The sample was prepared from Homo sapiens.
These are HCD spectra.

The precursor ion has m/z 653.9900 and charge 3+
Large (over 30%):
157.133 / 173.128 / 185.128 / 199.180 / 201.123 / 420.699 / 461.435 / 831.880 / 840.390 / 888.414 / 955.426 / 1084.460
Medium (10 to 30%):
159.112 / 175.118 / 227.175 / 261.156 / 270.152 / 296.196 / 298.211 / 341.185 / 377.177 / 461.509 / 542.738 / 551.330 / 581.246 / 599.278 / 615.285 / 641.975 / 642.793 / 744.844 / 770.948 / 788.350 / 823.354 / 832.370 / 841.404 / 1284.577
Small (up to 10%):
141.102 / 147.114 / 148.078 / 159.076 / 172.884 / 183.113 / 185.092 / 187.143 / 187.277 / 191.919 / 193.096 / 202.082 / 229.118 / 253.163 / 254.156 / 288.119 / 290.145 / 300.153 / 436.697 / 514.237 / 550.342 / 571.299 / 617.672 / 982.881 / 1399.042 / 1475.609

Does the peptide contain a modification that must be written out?
The answer is yes: deamidation on N17.

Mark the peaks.
840.390 y7; 157.133 a2; 831.880 y15++; 185.128 b2; 888.414 y16++; 1084.460 y9; 173.128 internal LS-CO; 201.123 internal LS; 420.699 y7++; 955.426 y8; 199.180 internal LL-CO; 642.793 y11++; 788.350 y14++; 615.285 y5; 377.177 y3; 1284.577 y11; 227.175 internal LL; 744.844 y13++; 542.738 y9++; 823.354 y7-NH3; 175.118 y1; 298.211 b3; 599.278 y10++; 290.145 y2; 514.237 y4; 183.113 internal LS-H2O

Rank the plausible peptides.
ALLSSGFSLEDPQTHSN[Deamidated]R - 0.90

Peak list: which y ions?
y1, y2, y3, y4, y5, y7, y8, y9, y10, y11, y13, y14, y15 and y16.

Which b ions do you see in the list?
b2 and b3.

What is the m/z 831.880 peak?
For m/z 831.880, the assignment is y15++: the last 15 residues (SSGFSLEDPQTHSNR), charge 2+.